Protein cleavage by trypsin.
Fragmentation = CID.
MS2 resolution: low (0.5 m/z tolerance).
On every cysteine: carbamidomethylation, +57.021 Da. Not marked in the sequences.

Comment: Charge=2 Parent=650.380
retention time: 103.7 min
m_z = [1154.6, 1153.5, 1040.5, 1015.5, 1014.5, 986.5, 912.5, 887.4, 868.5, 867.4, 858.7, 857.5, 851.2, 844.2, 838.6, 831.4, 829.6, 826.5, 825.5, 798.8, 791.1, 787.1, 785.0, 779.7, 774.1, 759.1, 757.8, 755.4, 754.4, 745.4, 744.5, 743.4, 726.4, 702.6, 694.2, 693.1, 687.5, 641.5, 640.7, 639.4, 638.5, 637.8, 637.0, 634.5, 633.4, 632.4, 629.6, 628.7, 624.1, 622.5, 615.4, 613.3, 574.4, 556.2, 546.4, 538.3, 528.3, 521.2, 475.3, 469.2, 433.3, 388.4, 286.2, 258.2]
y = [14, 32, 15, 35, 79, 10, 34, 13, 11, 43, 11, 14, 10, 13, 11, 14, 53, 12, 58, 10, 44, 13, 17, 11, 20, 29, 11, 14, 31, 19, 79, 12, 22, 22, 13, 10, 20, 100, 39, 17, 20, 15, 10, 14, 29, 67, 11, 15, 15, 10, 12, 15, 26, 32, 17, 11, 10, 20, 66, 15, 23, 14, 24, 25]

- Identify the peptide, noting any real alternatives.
  ALEELGLVSQIK (prob. 0.99)

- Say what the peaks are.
  m/z 286.2: a3
m/z 388.4: y3
m/z 475.3: y4
m/z 528.3: a5
m/z 538.3: b5-H2O
m/z 556.2: b5
m/z 574.4: y5
m/z 613.3: b6
m/z 641.5: p-H2O²⁺
m/z 687.5: y6
m/z 726.4: b7
m/z 744.5: y7
m/z 745.4: y7+i
m/z 825.5: b8
m/z 826.5: b8+i
m/z 857.5: y8
m/z 912.5: b9
m/z 986.5: y9
m/z 1040.5: b10
m/z 1153.5: b11
m/z 1154.6: b11+i

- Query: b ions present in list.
  b5, b6, b7, b8, b9, b10 and b11.

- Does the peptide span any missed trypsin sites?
  Count: 0.

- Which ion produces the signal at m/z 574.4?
  m/z 574.4 is assigned as y5, that is, the last 5 residues (VSQIK), charge 1+.